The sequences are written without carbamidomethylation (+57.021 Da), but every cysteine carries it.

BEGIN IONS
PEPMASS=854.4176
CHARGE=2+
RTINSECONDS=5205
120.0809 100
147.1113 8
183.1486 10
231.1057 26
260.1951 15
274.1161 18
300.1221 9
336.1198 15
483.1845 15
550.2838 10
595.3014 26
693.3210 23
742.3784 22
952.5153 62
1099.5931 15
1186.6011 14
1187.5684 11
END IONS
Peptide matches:
* GSFTESFPLFGYDLK: 0.99
PTMs: none | Formula: C82H114N16O24 | Monoisotopic mass: 1706.8192 Da | Intensity explained: 82% | Backbone bonds with an ion: 7 of 14 | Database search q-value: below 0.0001 | Taxon: Streptococcus pneumoniae | Stretches of unproven order: G1-E5, P8-L9, G11-D13
What each peak is: 120.08 (imm F), 147.11 (y1), 260.20 (y2), 274.12 (b3-H2O), 483.18 (FGYD internal), 550.28 (y9^2), 595.30 (y5), 693.32 (PLFGYD internal), 742.38 (y6), 952.52 (y8), 1099.59 (y9), 1186.60 (y10)

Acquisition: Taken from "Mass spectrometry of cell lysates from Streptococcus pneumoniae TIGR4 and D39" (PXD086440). Species listed for the study: Streptococcus pneumoniae TIGR4 and Streptococcus pneumoniae D39. Recorded for this sample: strain: D39; genotype: wild type; material: cell lysate; extract: size-exclusion fractions 4-5, >10 kDa, SDS-PAGE band. Digestion of the proteins employed trypsin. The instrument was Q Exactive HF.